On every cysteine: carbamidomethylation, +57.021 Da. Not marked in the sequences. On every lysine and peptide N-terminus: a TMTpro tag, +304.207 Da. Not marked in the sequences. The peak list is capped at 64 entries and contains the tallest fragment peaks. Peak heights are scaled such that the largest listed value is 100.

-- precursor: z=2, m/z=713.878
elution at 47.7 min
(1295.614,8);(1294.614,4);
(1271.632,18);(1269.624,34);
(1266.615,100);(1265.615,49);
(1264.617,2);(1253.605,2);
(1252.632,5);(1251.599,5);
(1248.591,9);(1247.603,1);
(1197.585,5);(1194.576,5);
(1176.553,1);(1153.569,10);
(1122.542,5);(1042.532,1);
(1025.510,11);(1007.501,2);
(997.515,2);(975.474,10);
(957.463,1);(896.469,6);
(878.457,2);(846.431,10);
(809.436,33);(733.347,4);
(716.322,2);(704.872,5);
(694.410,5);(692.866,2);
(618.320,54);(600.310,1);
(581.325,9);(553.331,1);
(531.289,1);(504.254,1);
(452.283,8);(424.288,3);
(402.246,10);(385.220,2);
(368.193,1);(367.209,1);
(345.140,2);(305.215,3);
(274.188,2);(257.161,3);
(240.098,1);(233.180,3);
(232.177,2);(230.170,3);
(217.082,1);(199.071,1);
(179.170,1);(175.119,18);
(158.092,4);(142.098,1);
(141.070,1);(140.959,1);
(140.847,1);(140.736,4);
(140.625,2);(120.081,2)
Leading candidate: FELDSEQVR
Conf.: 99%
Modifications: only the fixed ones
Elemental formula: C56[13C]7H100N14[15N]2O21
Backbone bonds with an ion: 8 of 8
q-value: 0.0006
From protein: N-alpha-acetyltransferase 35, NatC auxiliary subunit (Naa35, Q6PHQ8)
Species: Mus musculus
Observed mass: 1425.741 Da
Peaks accounted for: 618.320 y5, 809.436 b4, 175.119 y1, 1025.510 b6, 846.431 y7, 402.246 y3, 1153.569 b7, 975.474 y8, 581.325 b2, 452.283 b1, 896.469 b5, 694.410 b3, 1252.632 b8, 704.872 precursor-H2O++, 158.092 y1-NH3, 733.347 y6, 257.161 y2-NH3, 305.215 cleaved tag, 424.288 a1, 878.457 b5-H2O, 274.188 y2, 1007.501 b6-H2O, 120.081 imm F, 716.322 y6-NH3, 997.515 a6, 345.140 int(SEQ), 385.220 y3-NH3, 217.082 int(SE), 531.289 y4, 600.310 y5-H2O, 199.071 int(SE-H2O), 957.463 y8-H2O, 553.331 a2

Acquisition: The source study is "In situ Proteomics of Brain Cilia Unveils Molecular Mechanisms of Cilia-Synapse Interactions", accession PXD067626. Sample origin: Mus musculus. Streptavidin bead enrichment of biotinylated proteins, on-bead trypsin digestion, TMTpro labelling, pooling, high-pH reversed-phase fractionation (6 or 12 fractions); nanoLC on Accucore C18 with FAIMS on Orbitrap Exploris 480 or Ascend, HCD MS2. Experimental condition: extract: streptavidin-enriched biotinylated proteins; fraction: fraction 3. The sample was digested using trypsin. Note that fragmentation was by HCD.